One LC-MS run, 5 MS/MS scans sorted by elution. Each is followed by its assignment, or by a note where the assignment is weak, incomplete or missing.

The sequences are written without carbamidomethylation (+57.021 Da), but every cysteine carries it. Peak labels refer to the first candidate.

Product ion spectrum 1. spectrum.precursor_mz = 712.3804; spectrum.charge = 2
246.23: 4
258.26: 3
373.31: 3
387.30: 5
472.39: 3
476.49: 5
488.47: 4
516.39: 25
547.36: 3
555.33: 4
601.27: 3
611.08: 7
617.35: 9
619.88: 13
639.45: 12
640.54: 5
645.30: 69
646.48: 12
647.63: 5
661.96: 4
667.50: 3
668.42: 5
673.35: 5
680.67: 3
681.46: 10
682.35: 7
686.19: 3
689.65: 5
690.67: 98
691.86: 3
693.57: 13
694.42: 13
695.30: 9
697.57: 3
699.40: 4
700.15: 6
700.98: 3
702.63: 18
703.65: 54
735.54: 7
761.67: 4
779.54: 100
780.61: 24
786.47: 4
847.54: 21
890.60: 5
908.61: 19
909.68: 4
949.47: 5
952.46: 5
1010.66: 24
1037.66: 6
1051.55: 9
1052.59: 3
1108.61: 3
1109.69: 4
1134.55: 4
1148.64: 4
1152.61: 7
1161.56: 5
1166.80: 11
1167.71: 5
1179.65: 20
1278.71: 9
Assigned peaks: 373.31 [y3 +TPR], 472.39 [y4 +V], 779.54 [y7 +PPI], 908.61 [y8 +E], 1037.66 [y9 +E], 1166.80 [y10 +E], 661.96 [y11^2 +R], 258.26 [b2 +TR], 387.30 [b3 +E], 516.39 [b4 +E], 645.30 [b5 +E], 952.46 [b8 +PPI], 1051.55 [b9 +V], 1152.61 [b10 +T], 890.60 [y8-H2O], 1148.64 [y10-H2O], 1134.55 [b10-H2O], 617.35 [a5], 703.65 [prec-H2O^2], 646.48 [b5+i], 780.61 [y7+i], 909.68 [y8+i], 1052.59 [b9+i], 1167.71 [y10+i]
Best match: TREEEPPIVTPR [firm, 99%]

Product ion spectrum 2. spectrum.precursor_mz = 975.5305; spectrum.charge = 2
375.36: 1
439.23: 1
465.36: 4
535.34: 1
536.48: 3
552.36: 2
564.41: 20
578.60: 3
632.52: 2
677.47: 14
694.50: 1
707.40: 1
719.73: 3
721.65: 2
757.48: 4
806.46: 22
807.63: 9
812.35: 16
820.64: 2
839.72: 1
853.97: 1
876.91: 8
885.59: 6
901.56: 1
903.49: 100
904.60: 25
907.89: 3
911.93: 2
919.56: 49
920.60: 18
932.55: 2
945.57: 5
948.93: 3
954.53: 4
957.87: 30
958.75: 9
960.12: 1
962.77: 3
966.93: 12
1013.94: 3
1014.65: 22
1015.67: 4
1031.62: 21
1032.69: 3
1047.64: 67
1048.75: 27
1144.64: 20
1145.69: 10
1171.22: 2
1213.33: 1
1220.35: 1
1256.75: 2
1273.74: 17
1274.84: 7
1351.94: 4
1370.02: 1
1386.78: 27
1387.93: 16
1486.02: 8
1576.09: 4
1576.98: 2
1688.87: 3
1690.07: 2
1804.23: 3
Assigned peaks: 375.36 [y3 +LDK], 903.49 [y9], 1031.62 [y10 +Q], 1273.74 [y12 +EL], 1386.78 [y13 +L], 1486.02 [y14 +V], 812.35 [y15^2 +H], 465.36 [b4], 564.41 [b5 +V], 677.47 [b6 +L], 919.56 [b8 +EL], 1047.64 [b9 +Q], 1688.87 [b16], 885.59 [y9-H2O], 1256.75 [y12-NH3], 901.56 [b8-H2O], 536.48 [a5], 806.46 [y8 or b7], 1144.64 [y11 or b10], 904.60 [y9+i], 920.60 [b8+i], 1032.69 [y10+i], 1048.75 [b9+i], 1274.84 [y12+i], 1387.93 [y13+i]
Best match: VVEHVLELQPSSTGVLDK [firm, 99%]

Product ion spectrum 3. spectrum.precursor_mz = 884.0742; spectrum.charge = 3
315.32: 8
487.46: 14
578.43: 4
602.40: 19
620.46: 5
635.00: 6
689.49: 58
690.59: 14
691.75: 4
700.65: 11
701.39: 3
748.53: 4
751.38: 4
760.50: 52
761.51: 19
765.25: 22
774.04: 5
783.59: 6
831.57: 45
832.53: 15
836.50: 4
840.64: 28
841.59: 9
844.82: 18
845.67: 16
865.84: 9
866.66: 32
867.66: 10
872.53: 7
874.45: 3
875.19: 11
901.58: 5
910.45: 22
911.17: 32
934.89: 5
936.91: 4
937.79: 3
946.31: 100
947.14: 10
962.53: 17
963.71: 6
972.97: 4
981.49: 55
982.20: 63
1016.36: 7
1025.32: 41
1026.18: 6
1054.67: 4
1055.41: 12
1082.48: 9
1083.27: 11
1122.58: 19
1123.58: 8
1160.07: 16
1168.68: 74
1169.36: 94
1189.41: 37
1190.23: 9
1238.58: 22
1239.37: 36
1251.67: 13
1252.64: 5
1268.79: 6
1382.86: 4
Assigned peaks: 487.46 [y4], 602.40 [y5 +D], 689.49 [y6 +S], 760.50 [y7 +A], 831.57 [y8 +A], 962.53 [y9 +M], 1122.58 [y10 +C], 1251.67 [y11 +E], 748.53 [y13^2 +IM], 1168.68 [y21^2], 315.32 [b3 +AKD], 620.46 [b6 +PHA], 783.59 [b7 +Y], 578.43 [b11^2], 1268.79 [b12 +I], 635.00 [b12^2], 700.65 [b13^2 +M], 765.25 [b14^2 +E], 844.82 [b15^2 +C], 910.45 [b16^2 +M], 946.31 [b17^2 +A], 981.49 [b18^2 +A], 1025.32 [b19^2 +S], 1082.48 [b20^2 +D], 1189.41 [b22^2 +NV], 1238.58 [b23^2 +V], 901.58 [b16-H2O^2], 690.59 [y6+i], 761.51 [y7+i], 832.53 [y8+i], 963.71 [y9+i], 1123.58 [y10+i], 1252.64 [y11+i]
Best match: AKDPHAYISGDIMECMAASDNVVR [firm, 99%]

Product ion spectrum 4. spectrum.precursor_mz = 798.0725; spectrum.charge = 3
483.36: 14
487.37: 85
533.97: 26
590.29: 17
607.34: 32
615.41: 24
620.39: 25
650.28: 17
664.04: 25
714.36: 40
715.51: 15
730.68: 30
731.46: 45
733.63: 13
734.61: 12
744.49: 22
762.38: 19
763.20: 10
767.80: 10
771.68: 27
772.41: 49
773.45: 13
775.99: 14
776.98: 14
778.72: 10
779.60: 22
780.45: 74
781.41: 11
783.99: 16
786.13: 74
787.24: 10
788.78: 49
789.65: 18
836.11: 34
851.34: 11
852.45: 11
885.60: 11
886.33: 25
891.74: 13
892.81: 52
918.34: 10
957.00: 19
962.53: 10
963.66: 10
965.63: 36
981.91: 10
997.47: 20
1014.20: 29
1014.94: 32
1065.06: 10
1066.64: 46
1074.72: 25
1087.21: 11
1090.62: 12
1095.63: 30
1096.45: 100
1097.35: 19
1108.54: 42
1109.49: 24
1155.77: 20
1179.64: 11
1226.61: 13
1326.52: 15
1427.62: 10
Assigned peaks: 965.63 [y8], 483.36 [y8^2], 1066.64 [y9 +T], 533.97 [y9^2], 1179.64 [y10 +L], 590.29 [y10^2], 607.34 [b11^2], 1326.52 [b12 +L], 664.04 [b12^2], 1427.62 [b13 +T], 714.36 [b13^2], 891.74 [b16^2 +PQE], 957.00 [b17^2 +M], 851.34 [y7-NH3]
Best match: ILNAQMIESNVLTPQEMSAFR [tentative, 60%]

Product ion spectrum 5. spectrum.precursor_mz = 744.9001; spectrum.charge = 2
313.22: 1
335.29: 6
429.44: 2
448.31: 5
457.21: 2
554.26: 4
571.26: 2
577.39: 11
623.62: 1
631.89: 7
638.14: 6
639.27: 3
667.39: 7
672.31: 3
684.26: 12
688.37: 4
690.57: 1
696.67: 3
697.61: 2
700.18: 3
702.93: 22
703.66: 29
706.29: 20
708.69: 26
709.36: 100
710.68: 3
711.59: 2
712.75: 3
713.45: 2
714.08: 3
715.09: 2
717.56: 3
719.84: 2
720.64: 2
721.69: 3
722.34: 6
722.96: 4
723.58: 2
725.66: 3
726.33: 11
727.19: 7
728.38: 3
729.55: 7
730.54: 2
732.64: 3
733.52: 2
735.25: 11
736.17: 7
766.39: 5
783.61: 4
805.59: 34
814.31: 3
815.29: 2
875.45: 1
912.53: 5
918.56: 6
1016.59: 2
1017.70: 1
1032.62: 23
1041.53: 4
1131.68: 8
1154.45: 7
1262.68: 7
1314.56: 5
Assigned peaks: 335.29 [y2 +CR], 448.31 [y3 +I], 577.39 [y4 +E], 706.29 [y5 +E], 805.59 [y6 +V], 918.56 [y7 +I], 1032.62 [y8 +N], 1131.68 [y9 +V], 1262.68 [y10 +M], 631.89 [y10^2], 783.61 [b7], 912.53 [b8 +E], 1041.53 [b9 +E], 667.39 [b6-NH3]
Best match: LLMVNIVEEICR [firm, 99%]

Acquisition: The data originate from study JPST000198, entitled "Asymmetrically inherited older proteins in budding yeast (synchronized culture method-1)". Sampled organism(s): Saccharomyces cerevisiae. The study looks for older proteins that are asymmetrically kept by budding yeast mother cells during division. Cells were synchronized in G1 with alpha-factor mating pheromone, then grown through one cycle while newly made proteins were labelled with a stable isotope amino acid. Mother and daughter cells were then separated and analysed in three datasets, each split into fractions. Proteins were cut into peptides with trypsin. Instrument = LTQ Orbitrap. Fragment m/z values are accurate only to about 0.5.